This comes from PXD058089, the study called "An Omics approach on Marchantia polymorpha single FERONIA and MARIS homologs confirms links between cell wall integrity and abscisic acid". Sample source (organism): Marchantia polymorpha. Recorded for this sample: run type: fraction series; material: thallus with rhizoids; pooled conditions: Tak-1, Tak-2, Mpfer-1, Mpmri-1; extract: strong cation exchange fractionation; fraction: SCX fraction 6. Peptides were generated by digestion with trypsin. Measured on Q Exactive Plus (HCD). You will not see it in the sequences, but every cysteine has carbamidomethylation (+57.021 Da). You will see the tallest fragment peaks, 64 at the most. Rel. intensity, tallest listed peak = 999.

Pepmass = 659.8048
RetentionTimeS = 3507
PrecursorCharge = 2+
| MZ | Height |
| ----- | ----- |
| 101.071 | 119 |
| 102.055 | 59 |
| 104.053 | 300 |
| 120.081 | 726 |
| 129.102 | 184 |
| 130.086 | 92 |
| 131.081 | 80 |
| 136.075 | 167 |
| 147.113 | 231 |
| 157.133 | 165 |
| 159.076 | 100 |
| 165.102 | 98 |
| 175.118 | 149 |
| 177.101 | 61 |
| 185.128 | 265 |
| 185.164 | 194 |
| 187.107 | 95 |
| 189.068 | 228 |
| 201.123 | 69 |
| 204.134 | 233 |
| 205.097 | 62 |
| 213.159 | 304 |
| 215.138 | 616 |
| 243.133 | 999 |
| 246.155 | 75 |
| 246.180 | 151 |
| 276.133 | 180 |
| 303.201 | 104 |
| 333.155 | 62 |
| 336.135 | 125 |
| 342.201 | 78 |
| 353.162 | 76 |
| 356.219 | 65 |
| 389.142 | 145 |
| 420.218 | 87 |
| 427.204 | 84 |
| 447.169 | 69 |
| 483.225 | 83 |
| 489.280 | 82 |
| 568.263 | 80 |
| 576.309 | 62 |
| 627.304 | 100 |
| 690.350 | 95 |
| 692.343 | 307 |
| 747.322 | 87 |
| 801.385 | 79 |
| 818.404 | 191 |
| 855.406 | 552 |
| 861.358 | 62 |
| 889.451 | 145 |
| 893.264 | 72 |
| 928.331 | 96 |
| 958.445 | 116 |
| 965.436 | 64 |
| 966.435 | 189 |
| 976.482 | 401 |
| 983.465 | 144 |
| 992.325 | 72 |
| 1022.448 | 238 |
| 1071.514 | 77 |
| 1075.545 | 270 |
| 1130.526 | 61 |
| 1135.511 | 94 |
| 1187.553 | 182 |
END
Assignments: [(101.07, "immonium Q"), (102.06, "immonium E"), (104.05, "immonium M"), (120.08, "immonium F"), (129.10, "y1-H2O"), (130.09, "y1-NH3"), (136.08, "immonium Y"), (147.11, "y1"), (189.07, "b2"), (246.18, "y2"), (333.16, "internal GFQ"), (336.14, "b3"), (447.17, "b4-NH3"), (692.34, "y6"), (855.41, "y7"), (966.44, "y8-NH3"), (983.47, "y8"), (1130.53, "y9"), (1187.55, "y10")]
Leading candidate: MGFQYSTEEVK
Est. probability: 99%
Mods: none; Theoretical neutral mass: 1317.5911 Da; Mass error: +3.0 ppm; Backbone bonds with an ion: 7 of 10; Protein match: Cathepsin propeptide inhibitor domain-containing protein (AXG93_1550s1120, A0A176WSD5); Neutral mass: 1317.595 Da
Probably co-isolated: IEVSAQNSWVGK (2+, m/z 659.34): y2 204.13, b2 243.13, y3 303.20, b3 342.20, y4 489.28, y5 576.31, y6 690.35, y8 889.45, y9 976.48, y10 1075.55